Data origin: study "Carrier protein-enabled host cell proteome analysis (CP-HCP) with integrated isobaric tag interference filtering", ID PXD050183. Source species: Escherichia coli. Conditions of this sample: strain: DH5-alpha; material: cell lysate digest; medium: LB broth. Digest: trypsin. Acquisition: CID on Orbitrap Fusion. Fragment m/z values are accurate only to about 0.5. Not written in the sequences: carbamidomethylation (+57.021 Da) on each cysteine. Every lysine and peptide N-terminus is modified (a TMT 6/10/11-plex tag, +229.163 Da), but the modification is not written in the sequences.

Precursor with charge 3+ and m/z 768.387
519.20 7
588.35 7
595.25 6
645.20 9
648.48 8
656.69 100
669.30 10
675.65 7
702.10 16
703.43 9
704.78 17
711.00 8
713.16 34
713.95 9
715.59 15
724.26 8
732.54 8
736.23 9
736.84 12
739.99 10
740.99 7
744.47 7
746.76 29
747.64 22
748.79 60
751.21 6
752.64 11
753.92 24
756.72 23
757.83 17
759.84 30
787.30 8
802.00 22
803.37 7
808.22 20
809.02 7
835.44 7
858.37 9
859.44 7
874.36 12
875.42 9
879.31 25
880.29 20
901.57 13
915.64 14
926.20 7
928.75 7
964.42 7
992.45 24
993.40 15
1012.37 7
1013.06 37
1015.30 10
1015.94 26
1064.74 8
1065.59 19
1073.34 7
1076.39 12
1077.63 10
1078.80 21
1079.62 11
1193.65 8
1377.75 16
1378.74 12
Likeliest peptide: EQGNESPLNIIACENMVR (0.90)
Mods: only the fixed ones
Share of listed intensity explained: 35%
Bonds covered: 7 of 17
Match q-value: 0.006
Observed mass: 2302.139 Da
Labelled peaks:
519.20 y4
656.69 b10^2
713.16 b11^2
715.59 y12^2
748.79 b12^2
787.30 b5
808.22 y6
874.36 b6
879.31 y7
992.45 y8
993.40 y8+i
1015.94 b16^2